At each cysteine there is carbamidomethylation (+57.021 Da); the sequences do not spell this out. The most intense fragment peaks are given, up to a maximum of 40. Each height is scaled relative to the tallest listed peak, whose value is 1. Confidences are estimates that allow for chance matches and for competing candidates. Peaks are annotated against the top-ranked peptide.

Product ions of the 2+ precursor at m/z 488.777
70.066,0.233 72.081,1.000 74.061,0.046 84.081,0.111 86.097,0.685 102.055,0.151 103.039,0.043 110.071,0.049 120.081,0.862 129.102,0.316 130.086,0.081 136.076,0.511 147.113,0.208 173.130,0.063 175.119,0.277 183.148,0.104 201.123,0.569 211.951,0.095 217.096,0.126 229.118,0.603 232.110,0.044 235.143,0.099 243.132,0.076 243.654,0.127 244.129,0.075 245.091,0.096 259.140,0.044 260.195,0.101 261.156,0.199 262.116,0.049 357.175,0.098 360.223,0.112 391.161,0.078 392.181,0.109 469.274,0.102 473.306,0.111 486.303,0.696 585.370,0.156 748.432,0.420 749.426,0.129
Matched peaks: 72.081 Imm-V; 486.303 y4; 86.097 Imm-L/I; 229.118 b2; 201.123 a2; 136.076 Imm-Y; 748.432 y6; 175.119 y1; 70.066 Imm-P; 585.370 y5; 102.055 Imm-E; 243.654 y4 2+; 392.181 b3; 469.274 y4-NH3; 235.143 y4-NH3 2+; 74.061 Imm-T; 259.140 y2-NH3
Possible identities:
* VEYVPITR, probability 0.95
Modified residues: none | Molecular formula: C45H73N11O13 | Calculated mass: 975.5389 Da | Explained intensity: 64% | Backbone bonds with an ion: 4 of 7 | Neutral mass: 975.539 Da | Order not shown by the fragments: V1-E2, P5-T7

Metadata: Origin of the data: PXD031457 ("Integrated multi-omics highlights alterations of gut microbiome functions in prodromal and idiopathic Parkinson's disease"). Conditions of this sample: organism: human gut metagenome; material: feces. Proteolysis was carried out with trypsin. Instrument of acquisition: Q Exactive HF.